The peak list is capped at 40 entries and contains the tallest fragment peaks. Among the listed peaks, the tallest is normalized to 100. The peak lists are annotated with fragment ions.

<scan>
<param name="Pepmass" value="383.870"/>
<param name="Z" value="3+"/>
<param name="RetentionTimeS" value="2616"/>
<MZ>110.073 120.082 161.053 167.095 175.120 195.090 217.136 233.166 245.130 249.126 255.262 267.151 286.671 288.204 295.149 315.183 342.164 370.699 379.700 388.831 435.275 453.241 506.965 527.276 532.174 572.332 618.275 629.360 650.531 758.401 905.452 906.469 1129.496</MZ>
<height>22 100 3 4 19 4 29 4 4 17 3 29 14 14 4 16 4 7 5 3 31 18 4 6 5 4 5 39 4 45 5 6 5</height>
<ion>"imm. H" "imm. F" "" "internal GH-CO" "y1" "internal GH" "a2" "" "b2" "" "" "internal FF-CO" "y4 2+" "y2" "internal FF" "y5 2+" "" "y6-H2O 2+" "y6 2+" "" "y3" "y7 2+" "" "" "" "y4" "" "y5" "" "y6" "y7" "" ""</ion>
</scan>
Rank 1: PFFEGHFLR
Chance of being right: 0.99
Theoretical neutral mass: 1148.5767 Da
Matched intensity: 86%
Neutral mass: 1148.588 Da
Residues whose order the peaks leave open: P1-F2

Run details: Organism of origin: Homo sapiens. Protease for the digest: trypsin. For these spectra the fragmentation method was HCD.